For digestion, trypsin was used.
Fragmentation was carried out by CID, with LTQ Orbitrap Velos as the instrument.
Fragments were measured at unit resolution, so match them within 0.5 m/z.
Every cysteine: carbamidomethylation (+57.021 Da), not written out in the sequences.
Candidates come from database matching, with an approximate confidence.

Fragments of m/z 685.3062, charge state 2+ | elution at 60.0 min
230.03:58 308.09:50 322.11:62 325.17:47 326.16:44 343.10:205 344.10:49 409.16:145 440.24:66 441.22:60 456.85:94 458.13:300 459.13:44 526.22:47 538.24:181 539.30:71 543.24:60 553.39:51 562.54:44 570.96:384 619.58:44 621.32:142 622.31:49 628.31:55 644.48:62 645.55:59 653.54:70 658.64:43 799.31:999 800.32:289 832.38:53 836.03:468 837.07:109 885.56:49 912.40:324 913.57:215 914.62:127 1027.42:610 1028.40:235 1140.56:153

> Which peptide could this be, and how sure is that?
NDLDINM(ox)ESFR
Certainty: 99%

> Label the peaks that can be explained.
230.03 [b2] | 322.11 [y2] | 325.17 [b3-H2O] | 343.10 [b3] | 409.16 [y3] | 440.24 [b4-H2O] | 456.85 [y7(2+)] | 458.13 [b4] | 459.13 [b4 isotope] | 538.24 [y4] | 539.30 [y4 isotope] | 543.24 [a5] | 570.96 [y9(2+)] | 628.31 [y10(2+)] | 799.31 [y6] | 800.32 [y6 isotope] | 832.38 [b7] | 912.40 [y7] | 913.57 [y7 isotope] | 1027.42 [y8] | 1028.40 [y8 isotope] | 1140.56 [y9]

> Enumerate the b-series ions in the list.
b2, b3, b4 and b7.

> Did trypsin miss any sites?
Zero missed sites.

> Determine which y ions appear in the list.
y2, y3, y4, y6, y7, y8, y9 and y10.

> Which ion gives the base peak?
mz=799.31; ion=y6; description=the last 6 residues (NMESFR), charge 1+